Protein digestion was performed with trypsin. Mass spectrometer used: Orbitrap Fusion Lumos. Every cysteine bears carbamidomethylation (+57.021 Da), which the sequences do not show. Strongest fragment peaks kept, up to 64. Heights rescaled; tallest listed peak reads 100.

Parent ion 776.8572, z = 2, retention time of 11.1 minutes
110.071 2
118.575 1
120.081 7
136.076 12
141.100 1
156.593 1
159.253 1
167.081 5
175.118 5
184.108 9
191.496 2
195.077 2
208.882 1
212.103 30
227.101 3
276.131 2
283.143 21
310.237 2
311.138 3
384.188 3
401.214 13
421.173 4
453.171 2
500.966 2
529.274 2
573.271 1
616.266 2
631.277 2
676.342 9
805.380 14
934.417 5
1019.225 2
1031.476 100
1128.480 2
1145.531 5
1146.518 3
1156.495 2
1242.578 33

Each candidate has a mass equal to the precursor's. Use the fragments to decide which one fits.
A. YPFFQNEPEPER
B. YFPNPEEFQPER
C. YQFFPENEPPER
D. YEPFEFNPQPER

YFPNPEEFQPER, listed as B. Matched fragment ions of the b and y series: 4 for A, 11 for B, 2 for C and 3 for D.

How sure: 99%
Identified fragments: 120.081 is immonium F; 136.076 is immonium Y; 175.118 is y1; 184.108 is internal PN-28; 212.103 is internal PN; 227.101 is internal PE; 283.143 is a2; 311.138 is b2; 384.188 is y3-17; 401.214 is y3; 529.274 is y4; 573.271 is y9^2+; 676.342 is y5; 805.380 is y6; 934.417 is y7; 1031.476 is y8; 1128.480 is y9-17; 1145.531 is y9; 1242.578 is y10